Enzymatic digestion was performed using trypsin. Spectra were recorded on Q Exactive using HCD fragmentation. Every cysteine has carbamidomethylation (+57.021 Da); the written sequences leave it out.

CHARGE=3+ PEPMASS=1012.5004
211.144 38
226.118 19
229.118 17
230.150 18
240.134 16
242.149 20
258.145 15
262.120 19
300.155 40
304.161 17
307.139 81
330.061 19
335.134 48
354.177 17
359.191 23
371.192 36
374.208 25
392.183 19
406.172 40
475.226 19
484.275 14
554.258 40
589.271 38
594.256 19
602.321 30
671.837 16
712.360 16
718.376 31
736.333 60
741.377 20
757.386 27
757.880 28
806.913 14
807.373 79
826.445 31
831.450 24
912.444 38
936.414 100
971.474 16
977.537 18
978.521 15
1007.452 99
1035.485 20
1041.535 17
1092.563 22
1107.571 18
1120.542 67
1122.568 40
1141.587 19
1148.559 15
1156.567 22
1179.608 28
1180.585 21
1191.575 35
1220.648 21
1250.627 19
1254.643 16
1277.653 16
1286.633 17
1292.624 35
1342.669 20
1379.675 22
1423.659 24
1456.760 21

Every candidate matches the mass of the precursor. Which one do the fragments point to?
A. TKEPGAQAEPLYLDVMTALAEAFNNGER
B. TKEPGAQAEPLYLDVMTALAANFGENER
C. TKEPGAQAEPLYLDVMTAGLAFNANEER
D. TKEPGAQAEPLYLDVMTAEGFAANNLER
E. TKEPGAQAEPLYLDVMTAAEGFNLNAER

Candidate A.

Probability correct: 99%
Explained peaks: 211.144 internal-PL | 226.118 internal-PGA | 229.118 internal-LD | 230.150 b2 | 240.134 internal-KE-H2O | 258.145 internal-KE | 262.120 internal-FN | 304.161 y2 | 354.177 internal-PGAQ | 359.191 b3 | 374.208 internal-PLY | 392.183 internal-YLD | 475.226 y4 | 554.258 internal-PGAQAE | 589.271 y5 | 602.321 internal-PLYLD | 712.360 b7 | 736.333 y6 | 757.386 b14^2 | 806.913 b15^2 | 807.373 y7 | 912.444 b9 | 936.414 y8 | 1007.452 y9 | 1041.535 b20-H2O^2 | 1120.542 y10 | 1122.568 b11 | 1191.575 y11 | 1292.624 y12 | 1423.659 y13